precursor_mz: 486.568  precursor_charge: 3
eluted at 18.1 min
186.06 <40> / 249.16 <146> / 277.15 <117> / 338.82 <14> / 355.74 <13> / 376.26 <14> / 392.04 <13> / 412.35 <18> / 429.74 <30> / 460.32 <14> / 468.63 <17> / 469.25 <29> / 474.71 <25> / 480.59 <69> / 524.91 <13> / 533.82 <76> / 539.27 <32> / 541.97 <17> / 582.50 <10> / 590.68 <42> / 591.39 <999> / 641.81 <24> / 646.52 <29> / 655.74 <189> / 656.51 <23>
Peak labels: 539.27 [y2+] | 469.25 [y5++] | 533.82 [y6++] | 591.39 [y7++] | 655.74 [y8++] | 277.15 [b2+] | 249.16 [a2+] | 480.59 [prec-H2O+++]
Peptide call: FEDENFHYK[TMT6plex] (firm)
Chemical formula: C65[13C]4H93N14[15N]O20
Explained intensity: 82%
Bond coverage: 5 of 8
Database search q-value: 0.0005
Measured neutral mass: 1456.682 Da

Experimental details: The study covers Homo sapiens and Mus musculus. Enzyme: trypsin. MS2 fragmentation method: CID. MS2 resolution: low (0.5 m/z tolerance).